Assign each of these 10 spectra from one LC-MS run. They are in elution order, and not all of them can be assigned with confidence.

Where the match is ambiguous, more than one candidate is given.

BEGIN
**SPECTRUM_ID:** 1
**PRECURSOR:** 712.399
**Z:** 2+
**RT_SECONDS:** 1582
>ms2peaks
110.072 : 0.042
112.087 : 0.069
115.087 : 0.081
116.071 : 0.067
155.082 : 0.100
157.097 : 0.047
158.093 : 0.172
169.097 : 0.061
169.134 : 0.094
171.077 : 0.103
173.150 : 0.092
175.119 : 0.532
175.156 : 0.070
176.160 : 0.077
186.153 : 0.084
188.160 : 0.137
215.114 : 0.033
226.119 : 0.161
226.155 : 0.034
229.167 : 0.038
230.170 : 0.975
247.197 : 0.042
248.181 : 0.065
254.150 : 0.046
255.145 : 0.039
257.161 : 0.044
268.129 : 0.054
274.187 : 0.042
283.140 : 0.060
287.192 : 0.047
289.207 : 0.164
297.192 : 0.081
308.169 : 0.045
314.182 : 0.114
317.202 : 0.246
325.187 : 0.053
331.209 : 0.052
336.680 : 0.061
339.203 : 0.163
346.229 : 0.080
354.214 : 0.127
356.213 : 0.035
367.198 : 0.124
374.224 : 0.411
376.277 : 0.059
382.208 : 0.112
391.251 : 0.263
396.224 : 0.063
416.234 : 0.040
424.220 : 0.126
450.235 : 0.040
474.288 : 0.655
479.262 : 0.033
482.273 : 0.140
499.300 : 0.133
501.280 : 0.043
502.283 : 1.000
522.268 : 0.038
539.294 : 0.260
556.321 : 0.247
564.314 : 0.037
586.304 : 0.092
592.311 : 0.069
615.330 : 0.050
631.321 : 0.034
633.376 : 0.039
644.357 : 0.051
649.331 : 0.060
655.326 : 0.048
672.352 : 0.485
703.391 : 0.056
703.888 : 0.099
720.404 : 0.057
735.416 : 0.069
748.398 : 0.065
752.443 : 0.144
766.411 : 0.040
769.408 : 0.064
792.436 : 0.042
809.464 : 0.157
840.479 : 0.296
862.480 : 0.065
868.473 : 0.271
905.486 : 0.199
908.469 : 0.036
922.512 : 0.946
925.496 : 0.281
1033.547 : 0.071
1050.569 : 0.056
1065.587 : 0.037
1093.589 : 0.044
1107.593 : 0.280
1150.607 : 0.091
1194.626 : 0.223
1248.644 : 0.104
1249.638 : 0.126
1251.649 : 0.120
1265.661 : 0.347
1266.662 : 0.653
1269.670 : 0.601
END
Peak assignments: none
Proposed peptides: unassigned

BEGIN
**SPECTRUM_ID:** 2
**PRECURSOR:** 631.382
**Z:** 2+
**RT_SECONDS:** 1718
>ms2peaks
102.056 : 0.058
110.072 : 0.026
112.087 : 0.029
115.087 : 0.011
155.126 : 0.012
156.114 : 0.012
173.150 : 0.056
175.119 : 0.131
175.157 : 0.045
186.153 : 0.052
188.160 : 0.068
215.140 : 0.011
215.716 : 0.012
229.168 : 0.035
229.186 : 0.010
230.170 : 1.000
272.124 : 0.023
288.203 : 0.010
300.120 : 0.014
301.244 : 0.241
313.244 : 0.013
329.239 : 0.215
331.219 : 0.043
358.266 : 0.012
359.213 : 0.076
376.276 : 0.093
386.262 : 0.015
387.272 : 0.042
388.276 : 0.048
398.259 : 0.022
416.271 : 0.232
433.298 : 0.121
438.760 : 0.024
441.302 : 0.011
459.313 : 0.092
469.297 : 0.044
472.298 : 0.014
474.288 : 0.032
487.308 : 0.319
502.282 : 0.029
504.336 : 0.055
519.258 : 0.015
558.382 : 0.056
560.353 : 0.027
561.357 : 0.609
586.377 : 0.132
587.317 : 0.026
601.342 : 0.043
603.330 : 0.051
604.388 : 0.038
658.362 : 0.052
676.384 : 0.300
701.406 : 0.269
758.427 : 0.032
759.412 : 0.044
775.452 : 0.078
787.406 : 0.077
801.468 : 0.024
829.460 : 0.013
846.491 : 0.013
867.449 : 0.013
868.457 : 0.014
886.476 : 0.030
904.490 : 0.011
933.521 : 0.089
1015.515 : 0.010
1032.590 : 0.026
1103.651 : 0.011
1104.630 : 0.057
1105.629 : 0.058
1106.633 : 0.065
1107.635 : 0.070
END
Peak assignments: 112.087 immonium R-NH3, 230.170 whole tag, 301.244 a1, 329.239 b1, 358.266 y1-H2O, 376.276 y1, 416.271 y2-NH3, 433.298 y2, 561.357 y3, 676.384 y4
Proposed peptides:
1) (tmt)-VTRDQGK(tmt), 60%

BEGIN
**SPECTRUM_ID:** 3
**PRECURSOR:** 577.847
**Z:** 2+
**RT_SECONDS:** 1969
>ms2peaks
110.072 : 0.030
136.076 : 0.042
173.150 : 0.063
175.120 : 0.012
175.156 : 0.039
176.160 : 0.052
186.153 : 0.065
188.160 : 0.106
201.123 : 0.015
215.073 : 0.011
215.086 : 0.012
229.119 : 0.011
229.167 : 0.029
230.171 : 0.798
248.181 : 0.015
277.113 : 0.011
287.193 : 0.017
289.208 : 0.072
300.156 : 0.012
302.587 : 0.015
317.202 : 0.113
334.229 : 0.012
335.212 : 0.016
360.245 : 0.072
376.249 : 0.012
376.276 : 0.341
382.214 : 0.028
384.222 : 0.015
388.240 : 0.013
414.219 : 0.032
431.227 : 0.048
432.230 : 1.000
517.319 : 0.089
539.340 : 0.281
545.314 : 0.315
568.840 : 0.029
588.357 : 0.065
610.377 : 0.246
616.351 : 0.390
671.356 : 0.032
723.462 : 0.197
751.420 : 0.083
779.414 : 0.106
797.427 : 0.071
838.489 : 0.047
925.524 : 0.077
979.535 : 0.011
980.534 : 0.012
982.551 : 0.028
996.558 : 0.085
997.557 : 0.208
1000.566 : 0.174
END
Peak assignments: none
Proposed peptides: unassigned

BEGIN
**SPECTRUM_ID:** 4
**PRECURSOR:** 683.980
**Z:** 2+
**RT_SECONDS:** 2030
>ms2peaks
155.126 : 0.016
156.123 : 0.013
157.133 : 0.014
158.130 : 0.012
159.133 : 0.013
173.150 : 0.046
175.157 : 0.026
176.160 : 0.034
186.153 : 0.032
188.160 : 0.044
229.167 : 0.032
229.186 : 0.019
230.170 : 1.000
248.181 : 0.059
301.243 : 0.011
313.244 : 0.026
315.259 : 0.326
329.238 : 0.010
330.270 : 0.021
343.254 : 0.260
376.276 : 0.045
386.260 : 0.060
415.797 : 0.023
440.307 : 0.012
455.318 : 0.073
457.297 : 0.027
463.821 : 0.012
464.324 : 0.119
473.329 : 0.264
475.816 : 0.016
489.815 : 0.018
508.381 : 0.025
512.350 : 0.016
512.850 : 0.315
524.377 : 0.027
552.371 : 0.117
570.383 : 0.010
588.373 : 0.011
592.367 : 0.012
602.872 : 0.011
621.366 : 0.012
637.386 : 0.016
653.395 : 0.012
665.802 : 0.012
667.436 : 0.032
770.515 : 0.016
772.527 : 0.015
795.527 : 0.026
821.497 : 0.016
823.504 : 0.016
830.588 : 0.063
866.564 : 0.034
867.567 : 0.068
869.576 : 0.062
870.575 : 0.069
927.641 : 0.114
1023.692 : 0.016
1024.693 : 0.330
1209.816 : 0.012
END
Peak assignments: none
Proposed peptides: unidentified

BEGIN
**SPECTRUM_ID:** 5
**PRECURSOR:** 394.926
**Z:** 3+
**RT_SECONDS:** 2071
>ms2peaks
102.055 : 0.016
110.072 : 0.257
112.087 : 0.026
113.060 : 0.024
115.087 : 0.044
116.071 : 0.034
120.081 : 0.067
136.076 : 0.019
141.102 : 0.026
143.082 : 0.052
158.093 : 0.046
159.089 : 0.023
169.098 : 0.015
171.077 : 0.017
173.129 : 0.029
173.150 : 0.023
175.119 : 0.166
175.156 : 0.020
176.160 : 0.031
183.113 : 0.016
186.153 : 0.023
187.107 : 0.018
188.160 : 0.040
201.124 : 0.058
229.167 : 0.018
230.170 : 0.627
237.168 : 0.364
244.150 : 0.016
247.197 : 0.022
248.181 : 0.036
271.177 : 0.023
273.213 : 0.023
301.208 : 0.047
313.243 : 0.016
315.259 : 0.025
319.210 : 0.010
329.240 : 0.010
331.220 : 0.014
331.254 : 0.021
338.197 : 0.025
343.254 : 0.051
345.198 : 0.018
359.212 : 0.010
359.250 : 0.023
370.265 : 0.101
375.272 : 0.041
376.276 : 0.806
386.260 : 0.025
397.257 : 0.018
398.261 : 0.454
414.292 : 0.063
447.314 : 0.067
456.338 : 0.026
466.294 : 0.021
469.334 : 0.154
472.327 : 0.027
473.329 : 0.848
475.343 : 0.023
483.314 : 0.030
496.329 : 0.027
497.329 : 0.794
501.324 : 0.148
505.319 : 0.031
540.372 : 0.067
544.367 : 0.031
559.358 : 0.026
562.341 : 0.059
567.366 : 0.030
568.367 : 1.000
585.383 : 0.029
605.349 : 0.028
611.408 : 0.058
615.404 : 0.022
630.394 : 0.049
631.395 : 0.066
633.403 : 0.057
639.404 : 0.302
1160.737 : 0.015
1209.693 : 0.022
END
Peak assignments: 115.087 internal-AA-CO, 141.102 internal-AP-CO, 143.082 internal-AA, 169.098 internal-AP, 230.170 whole tag, 237.168 y2++, 359.250 y1-NH3, 370.265 a2, 376.276 y1, 398.261 b2, 469.334 a3, 473.329 y2, 497.329 b3, 540.372 a4, 544.367 y3, 568.367 b4, 611.408 a5, 615.404 y4, 639.404 b5
Proposed peptides:
1) (tmt)-PAVAAAPK(tmt), 85%
Explained intensity: 72%; Cleavages seen: 6 of 7

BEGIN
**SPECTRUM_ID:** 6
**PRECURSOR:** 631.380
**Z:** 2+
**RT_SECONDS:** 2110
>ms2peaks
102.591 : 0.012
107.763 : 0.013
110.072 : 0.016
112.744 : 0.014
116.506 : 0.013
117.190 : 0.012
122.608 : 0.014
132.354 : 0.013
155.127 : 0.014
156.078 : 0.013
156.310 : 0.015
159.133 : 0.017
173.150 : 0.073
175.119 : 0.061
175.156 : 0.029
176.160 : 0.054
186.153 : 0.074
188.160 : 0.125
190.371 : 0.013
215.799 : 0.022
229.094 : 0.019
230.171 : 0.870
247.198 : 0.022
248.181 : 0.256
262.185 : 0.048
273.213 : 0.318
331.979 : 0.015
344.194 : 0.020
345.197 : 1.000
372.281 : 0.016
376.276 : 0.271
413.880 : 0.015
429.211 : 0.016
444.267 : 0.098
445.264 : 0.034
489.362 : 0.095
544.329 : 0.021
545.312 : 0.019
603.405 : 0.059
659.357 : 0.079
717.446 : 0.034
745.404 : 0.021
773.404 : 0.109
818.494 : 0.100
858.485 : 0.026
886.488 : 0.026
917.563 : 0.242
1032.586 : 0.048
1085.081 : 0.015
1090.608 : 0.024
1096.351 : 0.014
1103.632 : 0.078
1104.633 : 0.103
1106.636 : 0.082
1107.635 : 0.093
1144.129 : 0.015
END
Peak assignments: none
Proposed peptides: no peptide assigned

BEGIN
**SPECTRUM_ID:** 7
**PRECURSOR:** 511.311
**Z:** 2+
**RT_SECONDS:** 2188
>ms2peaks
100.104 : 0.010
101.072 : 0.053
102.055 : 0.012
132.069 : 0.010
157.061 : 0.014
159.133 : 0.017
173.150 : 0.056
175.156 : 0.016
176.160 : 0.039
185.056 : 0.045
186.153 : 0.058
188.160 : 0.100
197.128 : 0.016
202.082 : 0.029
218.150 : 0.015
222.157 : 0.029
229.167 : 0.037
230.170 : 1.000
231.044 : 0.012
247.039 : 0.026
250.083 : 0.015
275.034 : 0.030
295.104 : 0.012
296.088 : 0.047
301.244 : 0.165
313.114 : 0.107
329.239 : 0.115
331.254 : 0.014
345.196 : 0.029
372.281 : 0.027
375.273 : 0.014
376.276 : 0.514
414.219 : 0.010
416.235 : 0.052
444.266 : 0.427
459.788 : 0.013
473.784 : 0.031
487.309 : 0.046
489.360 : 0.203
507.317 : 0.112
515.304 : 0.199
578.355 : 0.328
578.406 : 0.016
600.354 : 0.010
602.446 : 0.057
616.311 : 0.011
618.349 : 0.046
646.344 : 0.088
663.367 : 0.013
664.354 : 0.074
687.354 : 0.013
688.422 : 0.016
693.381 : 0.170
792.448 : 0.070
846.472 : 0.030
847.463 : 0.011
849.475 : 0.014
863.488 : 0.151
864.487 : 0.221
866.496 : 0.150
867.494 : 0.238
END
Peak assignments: none
Proposed peptides: no peptide assigned

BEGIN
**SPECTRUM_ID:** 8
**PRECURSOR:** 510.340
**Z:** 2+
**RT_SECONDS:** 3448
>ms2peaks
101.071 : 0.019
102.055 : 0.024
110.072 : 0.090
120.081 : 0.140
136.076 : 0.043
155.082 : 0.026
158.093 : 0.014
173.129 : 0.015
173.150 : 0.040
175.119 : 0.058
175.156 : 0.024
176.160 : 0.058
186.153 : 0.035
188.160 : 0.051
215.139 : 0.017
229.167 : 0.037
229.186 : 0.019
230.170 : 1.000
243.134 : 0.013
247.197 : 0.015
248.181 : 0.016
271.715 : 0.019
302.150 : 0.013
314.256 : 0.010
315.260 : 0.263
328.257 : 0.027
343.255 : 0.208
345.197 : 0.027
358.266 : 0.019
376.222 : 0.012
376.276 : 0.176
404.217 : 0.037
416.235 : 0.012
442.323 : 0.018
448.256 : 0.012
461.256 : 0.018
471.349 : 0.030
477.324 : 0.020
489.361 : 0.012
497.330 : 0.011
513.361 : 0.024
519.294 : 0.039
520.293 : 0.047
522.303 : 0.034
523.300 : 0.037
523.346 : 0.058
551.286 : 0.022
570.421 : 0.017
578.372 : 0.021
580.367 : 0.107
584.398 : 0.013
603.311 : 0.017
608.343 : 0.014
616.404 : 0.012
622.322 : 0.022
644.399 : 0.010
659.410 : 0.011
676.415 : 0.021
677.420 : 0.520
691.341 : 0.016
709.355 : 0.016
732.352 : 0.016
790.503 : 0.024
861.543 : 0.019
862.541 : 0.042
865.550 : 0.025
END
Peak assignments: none
Proposed peptides: not identified

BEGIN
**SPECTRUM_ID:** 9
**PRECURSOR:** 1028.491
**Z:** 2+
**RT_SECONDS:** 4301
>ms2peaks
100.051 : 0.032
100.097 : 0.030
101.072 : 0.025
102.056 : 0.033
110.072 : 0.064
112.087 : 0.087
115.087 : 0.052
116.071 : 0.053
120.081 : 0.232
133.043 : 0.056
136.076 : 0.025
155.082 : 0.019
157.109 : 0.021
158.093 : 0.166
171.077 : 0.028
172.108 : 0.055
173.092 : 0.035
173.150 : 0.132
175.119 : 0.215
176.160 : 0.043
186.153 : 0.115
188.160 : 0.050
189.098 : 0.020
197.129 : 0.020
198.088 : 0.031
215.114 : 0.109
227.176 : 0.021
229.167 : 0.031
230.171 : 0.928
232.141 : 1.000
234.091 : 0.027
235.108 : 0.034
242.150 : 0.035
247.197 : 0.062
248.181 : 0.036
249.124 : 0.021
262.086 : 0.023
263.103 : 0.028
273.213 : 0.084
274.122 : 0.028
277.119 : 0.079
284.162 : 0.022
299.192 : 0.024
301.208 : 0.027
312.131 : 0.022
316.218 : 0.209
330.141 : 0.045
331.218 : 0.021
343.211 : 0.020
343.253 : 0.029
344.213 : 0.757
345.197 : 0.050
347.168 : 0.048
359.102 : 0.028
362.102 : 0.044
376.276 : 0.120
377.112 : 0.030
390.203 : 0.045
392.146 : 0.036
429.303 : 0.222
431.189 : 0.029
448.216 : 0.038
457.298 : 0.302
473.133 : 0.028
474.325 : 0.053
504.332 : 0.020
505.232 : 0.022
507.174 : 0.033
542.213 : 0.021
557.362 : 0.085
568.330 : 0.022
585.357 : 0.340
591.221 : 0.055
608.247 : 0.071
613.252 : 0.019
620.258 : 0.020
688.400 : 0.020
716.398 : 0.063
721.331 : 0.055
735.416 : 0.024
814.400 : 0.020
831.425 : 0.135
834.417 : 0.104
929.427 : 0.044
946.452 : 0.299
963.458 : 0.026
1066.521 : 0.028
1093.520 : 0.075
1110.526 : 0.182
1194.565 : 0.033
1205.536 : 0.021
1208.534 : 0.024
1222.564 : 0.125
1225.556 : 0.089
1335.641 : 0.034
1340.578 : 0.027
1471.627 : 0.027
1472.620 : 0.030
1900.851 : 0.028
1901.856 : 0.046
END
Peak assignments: none
Proposed peptides: no confident match

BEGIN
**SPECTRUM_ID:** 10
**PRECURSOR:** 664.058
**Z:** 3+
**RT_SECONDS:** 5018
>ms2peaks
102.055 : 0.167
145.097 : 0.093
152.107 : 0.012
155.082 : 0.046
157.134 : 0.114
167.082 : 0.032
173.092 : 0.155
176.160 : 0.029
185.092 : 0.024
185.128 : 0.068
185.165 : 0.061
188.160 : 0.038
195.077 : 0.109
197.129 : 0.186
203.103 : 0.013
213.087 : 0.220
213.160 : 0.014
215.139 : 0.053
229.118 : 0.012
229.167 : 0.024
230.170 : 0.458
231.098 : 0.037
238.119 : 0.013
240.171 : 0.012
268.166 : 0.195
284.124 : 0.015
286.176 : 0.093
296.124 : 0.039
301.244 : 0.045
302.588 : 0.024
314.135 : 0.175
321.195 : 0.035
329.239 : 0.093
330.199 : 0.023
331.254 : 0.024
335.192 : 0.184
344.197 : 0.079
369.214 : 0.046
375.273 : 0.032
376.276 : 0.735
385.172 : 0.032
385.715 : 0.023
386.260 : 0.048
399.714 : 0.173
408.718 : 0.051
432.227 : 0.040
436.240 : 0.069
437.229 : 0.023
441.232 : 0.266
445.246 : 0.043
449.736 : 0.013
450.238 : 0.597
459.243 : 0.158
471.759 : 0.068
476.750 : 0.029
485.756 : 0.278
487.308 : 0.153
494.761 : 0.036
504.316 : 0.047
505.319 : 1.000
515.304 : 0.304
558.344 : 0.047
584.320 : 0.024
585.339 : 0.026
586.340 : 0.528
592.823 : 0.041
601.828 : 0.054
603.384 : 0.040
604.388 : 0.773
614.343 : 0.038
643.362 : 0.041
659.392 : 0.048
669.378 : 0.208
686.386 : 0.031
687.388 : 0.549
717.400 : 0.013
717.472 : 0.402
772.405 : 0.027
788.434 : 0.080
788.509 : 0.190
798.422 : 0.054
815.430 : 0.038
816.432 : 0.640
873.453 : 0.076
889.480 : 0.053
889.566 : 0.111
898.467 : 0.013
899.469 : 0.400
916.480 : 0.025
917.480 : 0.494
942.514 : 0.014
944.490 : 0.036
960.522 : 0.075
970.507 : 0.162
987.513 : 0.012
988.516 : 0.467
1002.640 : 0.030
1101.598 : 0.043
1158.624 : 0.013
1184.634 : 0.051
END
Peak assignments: none
Proposed peptides: none found

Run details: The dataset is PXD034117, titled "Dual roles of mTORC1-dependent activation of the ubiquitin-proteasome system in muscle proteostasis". In terms of species, the sample is from Mus musculus. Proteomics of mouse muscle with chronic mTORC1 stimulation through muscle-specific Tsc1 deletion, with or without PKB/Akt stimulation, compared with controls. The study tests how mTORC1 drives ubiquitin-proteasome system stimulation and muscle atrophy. Sample conditions: material: skeletal muscle. Protein digestion was performed with trypsin. Source instrument: Q Exactive HF.